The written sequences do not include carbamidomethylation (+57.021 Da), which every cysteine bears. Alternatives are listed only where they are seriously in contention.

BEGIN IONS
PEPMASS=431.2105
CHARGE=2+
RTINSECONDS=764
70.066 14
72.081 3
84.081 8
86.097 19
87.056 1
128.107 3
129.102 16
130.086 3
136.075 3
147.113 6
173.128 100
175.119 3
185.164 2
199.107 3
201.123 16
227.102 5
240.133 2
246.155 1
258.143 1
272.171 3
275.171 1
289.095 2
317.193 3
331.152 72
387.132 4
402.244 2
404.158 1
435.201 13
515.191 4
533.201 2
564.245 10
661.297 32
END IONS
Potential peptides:
1. SIPECQK, 0.99
Calculated monoisotopic mass: 860.4062 Da
Backbone bonds with an ion: 5 of 6
Order not shown by the fragments: S1-I2
Labelled peaks:
m/z 147.113: y1
m/z 275.171: y2
m/z 435.201: y3
m/z 564.245: y4
m/z 661.297: y5
m/z 331.152: y5^2+
m/z 201.123: b2
m/z 129.102: y1-H2O
m/z 130.086: y1-NH3
m/z 258.143: y2-NH3
m/z 173.128: a2
m/z 199.107: int PE-CO
m/z 227.102: int PE
m/z 289.095: int CQ
m/z 387.132: int PEC
m/z 515.191: int PECQ
m/z 70.066: imm(P)
m/z 84.081: imm(K-NH3)
m/z 86.097: imm(L/I)

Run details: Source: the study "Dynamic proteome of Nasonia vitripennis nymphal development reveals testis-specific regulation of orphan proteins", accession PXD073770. Species: Nasonia vitripennis. Proteins were digested with trypsin. Measurements were performed with Q Exactive HF as the instrument.